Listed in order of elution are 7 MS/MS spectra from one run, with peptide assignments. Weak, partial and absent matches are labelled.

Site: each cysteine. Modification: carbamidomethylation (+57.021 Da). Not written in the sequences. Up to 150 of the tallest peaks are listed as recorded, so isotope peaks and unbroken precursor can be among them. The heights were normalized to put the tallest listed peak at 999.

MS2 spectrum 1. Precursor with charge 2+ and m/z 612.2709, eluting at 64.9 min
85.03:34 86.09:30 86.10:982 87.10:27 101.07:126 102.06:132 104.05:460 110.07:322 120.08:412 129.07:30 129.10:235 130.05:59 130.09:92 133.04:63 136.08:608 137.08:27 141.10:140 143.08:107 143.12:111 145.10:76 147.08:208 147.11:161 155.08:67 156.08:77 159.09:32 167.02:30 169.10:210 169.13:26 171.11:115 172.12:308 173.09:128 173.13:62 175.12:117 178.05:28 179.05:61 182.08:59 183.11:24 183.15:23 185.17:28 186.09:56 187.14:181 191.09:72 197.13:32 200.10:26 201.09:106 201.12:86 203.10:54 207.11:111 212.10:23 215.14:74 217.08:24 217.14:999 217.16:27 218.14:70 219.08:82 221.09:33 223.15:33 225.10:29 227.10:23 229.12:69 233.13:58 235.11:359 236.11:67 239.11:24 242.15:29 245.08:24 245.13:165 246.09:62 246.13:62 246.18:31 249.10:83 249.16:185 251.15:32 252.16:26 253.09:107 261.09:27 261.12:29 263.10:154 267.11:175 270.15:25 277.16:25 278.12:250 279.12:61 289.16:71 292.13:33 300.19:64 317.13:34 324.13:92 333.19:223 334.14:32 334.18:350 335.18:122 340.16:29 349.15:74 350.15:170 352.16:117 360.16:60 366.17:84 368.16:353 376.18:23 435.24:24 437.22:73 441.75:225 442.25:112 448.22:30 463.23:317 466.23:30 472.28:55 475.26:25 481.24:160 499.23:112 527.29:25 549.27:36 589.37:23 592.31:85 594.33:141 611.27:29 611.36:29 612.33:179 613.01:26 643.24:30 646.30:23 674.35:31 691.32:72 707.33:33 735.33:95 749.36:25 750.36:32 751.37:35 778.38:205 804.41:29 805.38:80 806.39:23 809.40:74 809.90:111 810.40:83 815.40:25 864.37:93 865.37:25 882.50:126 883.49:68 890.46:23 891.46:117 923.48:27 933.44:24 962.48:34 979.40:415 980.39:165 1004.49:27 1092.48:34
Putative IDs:
#1 MIDEGETDWK (0.95)
Precursor error: +7.9 ppm
Precursor neutral mass: 1222.527 Da
Assigned peaks:
y1 147.11
y2 333.19
y3 448.22
y4 549.27
y6 735.33
y7 864.37
y8 979.40
y9 1092.48
b2 245.13
b3 360.16
y1-H2O 129.10
y1-NH3 130.09
a2 217.14
imm L/I 86.10
imm E 102.06
imm M 104.05
imm W 159.09
imm L/I iso1 87.10
a2 iso1 218.14
y7 iso1 865.37

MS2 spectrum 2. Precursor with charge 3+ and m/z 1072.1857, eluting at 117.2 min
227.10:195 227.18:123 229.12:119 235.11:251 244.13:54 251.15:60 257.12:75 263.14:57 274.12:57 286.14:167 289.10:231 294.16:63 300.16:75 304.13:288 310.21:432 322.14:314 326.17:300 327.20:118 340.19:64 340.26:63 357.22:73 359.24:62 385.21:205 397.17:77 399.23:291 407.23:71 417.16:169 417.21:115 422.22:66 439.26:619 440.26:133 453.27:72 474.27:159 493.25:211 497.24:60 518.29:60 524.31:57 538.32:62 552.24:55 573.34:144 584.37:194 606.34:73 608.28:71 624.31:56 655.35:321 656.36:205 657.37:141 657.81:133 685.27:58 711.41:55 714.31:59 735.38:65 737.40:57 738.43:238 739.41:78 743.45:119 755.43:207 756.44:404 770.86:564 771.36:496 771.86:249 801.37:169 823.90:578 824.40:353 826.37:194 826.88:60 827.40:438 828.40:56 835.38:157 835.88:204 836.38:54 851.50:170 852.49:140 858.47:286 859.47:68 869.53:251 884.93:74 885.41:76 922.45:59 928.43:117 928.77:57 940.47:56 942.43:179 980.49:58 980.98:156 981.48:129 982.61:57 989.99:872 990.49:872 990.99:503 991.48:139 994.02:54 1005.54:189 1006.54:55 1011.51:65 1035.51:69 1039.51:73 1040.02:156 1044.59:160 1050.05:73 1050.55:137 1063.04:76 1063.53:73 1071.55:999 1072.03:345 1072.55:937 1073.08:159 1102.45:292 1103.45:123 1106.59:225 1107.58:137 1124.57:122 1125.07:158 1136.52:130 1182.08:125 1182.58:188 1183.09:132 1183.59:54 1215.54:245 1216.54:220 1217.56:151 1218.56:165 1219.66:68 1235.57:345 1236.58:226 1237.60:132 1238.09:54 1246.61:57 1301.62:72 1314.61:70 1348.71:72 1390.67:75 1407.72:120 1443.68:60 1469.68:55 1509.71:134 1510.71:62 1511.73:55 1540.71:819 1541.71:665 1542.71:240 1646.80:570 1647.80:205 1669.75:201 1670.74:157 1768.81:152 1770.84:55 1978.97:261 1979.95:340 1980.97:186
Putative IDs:
#1 YASICQQN[Deamidated]GLVPIVEPEVLCDGDHTLER at M+1 (0.90)
Precursor neutral mass: 3213.535 Da (M+1 peak)
Assigned peaks:
y4 518.29
y5 655.35
y7 827.40
y8 942.43
y9 1102.45
y10 1215.54
y10 2+ 608.28
y11 1314.61
y11 2+ 657.81
y12 1443.68
y13 1540.71
y13 2+ 770.86
y14 1669.75
y14 2+ 835.38
y15 1768.81
y15 2+ 884.93
y17 1978.97
y17 2+ 989.99
y18 2+ 1039.51
y20 2+ 1124.57
y21 2+ 1182.08
b2 235.11
b3 322.14
b10 1136.52
b11 1235.57
y3-H2O 399.23
y14-H2O 2+ 826.37
y17-H2O 2+ 980.98
y23-NH3 2+ 1301.62
b3-H2O 304.13
b4-H2O 417.21
b11-H2O 1217.56
b11-NH3 1218.56
EP internal 227.10
VE internal 229.12
QQ internal 257.12
IC internal 274.12
N[Deamidated]GL internal 286.14
CQ internal 289.10
LVP internal 310.21
VEP internal 326.17
N[Deamidated]GLV internal 385.21
CQQ internal 417.16
PIVE internal 439.26
PEVLCD internal 714.31
PIVE internal iso1 440.26
y5 iso1 656.36
y5 iso2 657.37
y13 2+ iso1 771.36
y13 2+ iso2 771.86
y14-H2O 2+ iso1 826.88
y7 iso1 828.40
y14 2+ iso1 835.88
y14 2+ iso2 836.38
y17-H2O 2+ iso1 981.48
y17 2+ iso1 990.49
y17 2+ iso2 990.99
y17 2+ iso3 991.48
y18 2+ iso1 1040.02
y9 iso1 1103.45
y20 2+ iso1 1125.07
y21 2+ iso1 1182.58
y21 2+ iso2 1183.09
y21 2+ iso3 1183.59
y10 iso1 1216.54
b11 iso1 1236.58
y13 iso1 1541.71
y13 iso2 1542.71
y14 iso1 1670.74

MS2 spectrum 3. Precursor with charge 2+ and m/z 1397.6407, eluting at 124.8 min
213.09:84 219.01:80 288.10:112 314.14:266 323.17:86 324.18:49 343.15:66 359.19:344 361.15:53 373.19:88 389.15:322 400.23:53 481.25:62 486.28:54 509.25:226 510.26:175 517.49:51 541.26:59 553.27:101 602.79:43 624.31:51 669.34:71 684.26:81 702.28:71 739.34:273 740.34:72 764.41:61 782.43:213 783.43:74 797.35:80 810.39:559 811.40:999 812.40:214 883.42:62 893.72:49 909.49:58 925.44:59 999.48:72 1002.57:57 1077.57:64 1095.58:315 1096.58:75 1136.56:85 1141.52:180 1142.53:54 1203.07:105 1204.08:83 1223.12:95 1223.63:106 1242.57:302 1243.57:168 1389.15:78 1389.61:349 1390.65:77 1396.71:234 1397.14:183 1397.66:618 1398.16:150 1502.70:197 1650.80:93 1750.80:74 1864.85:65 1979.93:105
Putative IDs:
#1 MEPLDTQN[Deamidated]NTFLFTSESVGEGHPDK (0.55)
#2 MEPLDTQNN[Deamidated]TFLFTSESVGEGHPDK (0.25)
#3 MEPLDTQNNTFLFTSESVGEGHPDK at M+1 (0.05)
Deamidation and a 13C precursor both add about 1 Da.
Precursor neutral mass: 2793.267 Da
Assigned peaks for the leading candidate:
y3 359.19
y5 553.27
y7 739.34
y9 925.44
y11 1141.52
y12 1242.57
y13 1389.61
y14 1502.70
y16 1750.80
y17 1864.85
y18 1979.93
b7-H2O 797.35
y7 iso1 740.34
y11 iso1 1142.53
y12 iso1 1243.57

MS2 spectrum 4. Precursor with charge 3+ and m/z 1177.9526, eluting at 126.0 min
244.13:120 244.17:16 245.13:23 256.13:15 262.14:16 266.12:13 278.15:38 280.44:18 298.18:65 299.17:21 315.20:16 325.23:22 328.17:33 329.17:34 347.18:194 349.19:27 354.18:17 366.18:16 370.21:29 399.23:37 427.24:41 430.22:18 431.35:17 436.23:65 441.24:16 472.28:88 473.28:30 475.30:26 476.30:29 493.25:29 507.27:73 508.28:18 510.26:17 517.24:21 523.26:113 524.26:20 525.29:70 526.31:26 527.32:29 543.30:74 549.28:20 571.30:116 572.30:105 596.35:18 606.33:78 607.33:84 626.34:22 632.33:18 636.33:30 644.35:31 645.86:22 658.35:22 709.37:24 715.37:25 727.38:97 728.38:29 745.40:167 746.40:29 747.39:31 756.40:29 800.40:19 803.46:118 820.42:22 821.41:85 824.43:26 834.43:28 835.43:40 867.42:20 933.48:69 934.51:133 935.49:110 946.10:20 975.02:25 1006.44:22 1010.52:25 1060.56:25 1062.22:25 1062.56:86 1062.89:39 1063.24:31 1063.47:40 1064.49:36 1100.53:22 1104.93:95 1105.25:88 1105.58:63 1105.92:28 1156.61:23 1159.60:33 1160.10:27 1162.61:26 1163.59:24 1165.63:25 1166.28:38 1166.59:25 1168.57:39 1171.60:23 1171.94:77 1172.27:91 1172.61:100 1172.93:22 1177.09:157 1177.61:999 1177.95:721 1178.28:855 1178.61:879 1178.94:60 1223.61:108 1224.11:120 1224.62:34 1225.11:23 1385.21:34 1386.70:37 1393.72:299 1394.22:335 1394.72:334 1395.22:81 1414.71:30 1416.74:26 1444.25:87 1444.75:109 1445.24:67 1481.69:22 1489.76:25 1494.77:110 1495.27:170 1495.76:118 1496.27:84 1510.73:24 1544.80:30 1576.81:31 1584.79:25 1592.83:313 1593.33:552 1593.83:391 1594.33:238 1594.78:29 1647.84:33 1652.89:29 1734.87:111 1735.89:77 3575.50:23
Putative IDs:
#1 MSKPVTTPEEIAQVATISANGDKNIGELISSAMK at M+1 (0.99)
Precursor neutral mass: 3530.836 Da (M+1 peak)
Assigned peaks:
y2 278.15
y3 349.19
y4 436.23
y5 523.26
y6 636.33
y9 935.49
y11 1162.61
y12 2+ 645.86
y15 1576.81
y16 1647.84
y16 2+ 824.43
y17 1734.87
y19 2+ 975.02
y20 2+ 1010.52
y23 2+ 1159.60
y27 2+ 1393.72
y28 2+ 1444.25
y29 2+ 1494.77
y31 2+ 1592.83
y31 3+ 1062.22
y32 3+ 1104.93
b3 347.18
b5 543.30
b6 644.35
b7 745.40
b10 1100.53
b14 2+ 756.40
y27-NH3 2+ 1385.21
b3-H2O 329.17
b5-H2O 525.29
b6-H2O 626.34
b7-H2O 727.38
b14-H2O 2+ 747.39
b18-H2O 2+ 933.48
precursor-H2O 3+ 1171.60
precursor-NH3 3+ 1171.94
precursor 3+ 1177.61
DK internal 244.13
PVT internal 298.18
AQV internal 299.17
KPV internal 325.23
AQVA internal 370.21
PVTT internal 399.23
DK internal iso1 245.13
y5 iso1 524.26
b7-H2O iso1 728.38
b7 iso1 746.40
y31 3+ iso1 1062.56
y31 3+ iso2 1062.89
y23 2+ iso1 1160.10
precursor-NH3 3+ iso1 1172.27
precursor-NH3 3+ iso2 1172.61
precursor 3+ iso1 1177.95
precursor 3+ iso2 1178.28
precursor 3+ iso3 1178.61
y27 2+ iso1 1394.22
y27 2+ iso2 1394.72
y27 2+ iso3 1395.22
y28 2+ iso1 1444.75
y28 2+ iso2 1445.24
y29 2+ iso1 1495.27
y29 2+ iso2 1495.76
y29 2+ iso3 1496.27
y31 2+ iso1 1593.33
y31 2+ iso2 1593.83
y31 2+ iso3 1594.33

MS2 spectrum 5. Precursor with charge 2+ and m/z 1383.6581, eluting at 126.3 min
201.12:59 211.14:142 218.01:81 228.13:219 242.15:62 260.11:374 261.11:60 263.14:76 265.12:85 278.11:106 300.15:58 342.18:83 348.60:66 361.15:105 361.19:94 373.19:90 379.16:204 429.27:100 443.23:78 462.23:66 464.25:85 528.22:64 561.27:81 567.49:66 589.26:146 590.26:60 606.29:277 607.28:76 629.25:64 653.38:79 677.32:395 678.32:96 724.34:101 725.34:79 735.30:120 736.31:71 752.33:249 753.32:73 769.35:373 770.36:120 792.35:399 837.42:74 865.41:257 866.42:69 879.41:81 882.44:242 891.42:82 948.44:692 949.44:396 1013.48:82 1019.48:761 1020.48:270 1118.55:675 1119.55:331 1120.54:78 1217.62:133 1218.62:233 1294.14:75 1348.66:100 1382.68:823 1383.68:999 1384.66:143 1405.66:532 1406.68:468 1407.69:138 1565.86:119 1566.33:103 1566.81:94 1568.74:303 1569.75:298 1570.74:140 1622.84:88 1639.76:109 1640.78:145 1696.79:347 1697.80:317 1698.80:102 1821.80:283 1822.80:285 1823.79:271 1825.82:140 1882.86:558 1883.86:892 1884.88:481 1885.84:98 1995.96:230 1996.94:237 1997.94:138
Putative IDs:
#1 YTNLNYIGEGAYGMVVAGVDNTTGER at M+2 (0.99)
Precursor neutral mass: 2765.302 Da (M+2 peak)
Assigned peaks:
y3 361.19
y4 462.23
y6 677.32
y7 792.35
y8 891.42
y9 948.44
y10 1019.48
y11 1118.55
y12 1217.62
y13 1348.66
y14 1405.66
y15 1568.74
y16 1639.76
y17 1696.79
y18 1825.82
y19 1882.86
y20 1995.96
b2 265.12
b3 379.16
b5 606.29
b6 769.35
b7 882.44
b3-H2O 361.15
b5-NH3 589.26
b6-NH3 752.33
b7-NH3 865.41
NL internal 228.13
NY internal 278.11
IGE internal 300.15
NLN internal 342.18
TNLN internal 443.23
y6 iso1 678.32
b6 iso1 770.36
b7-NH3 iso1 866.42
y9 iso1 949.44
y10 iso1 1020.48
y11 iso1 1119.55
y12 iso1 1218.62
y15 iso1 1569.75
y15 iso2 1570.74
y17 iso1 1697.80
y17 iso2 1698.80
y19 iso1 1883.86
y19 iso2 1884.88

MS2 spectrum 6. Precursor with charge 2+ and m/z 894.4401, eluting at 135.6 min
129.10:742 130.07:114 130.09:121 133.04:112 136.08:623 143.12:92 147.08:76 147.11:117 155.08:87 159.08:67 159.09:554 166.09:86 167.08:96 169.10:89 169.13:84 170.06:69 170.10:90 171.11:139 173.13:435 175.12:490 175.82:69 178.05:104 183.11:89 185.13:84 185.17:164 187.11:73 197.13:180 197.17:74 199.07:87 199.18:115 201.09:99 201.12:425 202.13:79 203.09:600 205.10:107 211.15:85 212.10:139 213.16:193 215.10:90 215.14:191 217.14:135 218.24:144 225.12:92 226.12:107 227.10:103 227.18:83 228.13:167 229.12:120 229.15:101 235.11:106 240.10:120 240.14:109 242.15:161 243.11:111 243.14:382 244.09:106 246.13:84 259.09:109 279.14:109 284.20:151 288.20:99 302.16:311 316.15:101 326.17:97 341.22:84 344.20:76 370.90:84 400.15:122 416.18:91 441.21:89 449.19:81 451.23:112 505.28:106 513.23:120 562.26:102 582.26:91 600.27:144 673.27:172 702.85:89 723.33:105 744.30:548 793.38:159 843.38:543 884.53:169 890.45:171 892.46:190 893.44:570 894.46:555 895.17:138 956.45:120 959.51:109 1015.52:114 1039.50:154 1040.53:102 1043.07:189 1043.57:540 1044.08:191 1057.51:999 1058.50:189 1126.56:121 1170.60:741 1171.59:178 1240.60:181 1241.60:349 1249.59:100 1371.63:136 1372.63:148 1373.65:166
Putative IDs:
#1 AMVIMN[Deamidated]SFVNDIFER at M+1 (0.80)
#2 AMVIMNSFVNDIFER at M+2 (0.10)
Deamidation and a 13C precursor both add about 1 Da.
Precursor neutral mass: 1786.866 Da (M+1 peak)
Assigned peaks for the leading candidate:
y1 175.12
y3 451.23
y7 892.46
y9 1126.56
y10 1241.60
y11 1372.63
b2 203.09
b3 302.16
y11 iso1 1373.65

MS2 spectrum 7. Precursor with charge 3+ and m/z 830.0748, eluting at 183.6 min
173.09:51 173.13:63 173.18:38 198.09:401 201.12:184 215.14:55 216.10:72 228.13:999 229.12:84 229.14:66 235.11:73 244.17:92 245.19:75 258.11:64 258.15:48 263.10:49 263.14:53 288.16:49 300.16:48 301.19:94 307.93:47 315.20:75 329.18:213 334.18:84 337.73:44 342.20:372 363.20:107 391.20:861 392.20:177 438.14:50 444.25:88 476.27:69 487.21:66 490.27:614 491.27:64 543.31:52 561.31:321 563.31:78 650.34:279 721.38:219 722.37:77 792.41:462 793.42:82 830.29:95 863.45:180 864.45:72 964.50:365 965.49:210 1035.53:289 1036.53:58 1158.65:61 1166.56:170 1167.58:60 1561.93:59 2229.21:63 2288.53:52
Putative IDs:
#1 [Carbamyl]-LAYVALDFEQEMATAAASSSLEK (0.90)
Precursor error: +7.5 ppm
Precursor neutral mass: 2487.203 Da
Assigned peaks:
y4 476.27
y5 563.31
y6 650.34
y7 721.38
y8 792.41
y9 863.45
y10 964.50
y11 1035.53
b2 228.13
b3 391.20
b4 490.27
b5 561.31
y2-H2O 258.15
a3 363.20
AT internal 173.09
SL-CO internal 173.13
SL internal 201.12
LD internal 229.12
AY internal 235.11
EQ internal 258.11
DF internal 263.10
YV internal 263.14
ALD internal 300.16
AYV internal 334.18
b2 iso1 229.14
b3 iso1 392.20
b4 iso1 491.27
y8 iso1 793.42
y9 iso1 864.45
y11 iso1 1036.53

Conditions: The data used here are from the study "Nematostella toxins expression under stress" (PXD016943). Derived from Nematostella vectensis. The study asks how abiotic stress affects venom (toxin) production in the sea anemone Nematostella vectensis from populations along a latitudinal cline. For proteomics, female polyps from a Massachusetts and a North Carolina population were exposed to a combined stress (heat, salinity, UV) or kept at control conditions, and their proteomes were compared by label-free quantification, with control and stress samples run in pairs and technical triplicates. Conditions of this sample: material: whole polyps (3 females pooled); strain: North Carolina population; treatment: control (20 °C, normal conditions). The digestion used trypsin. MS/MS on Q Exactive, fragmentation by HCD.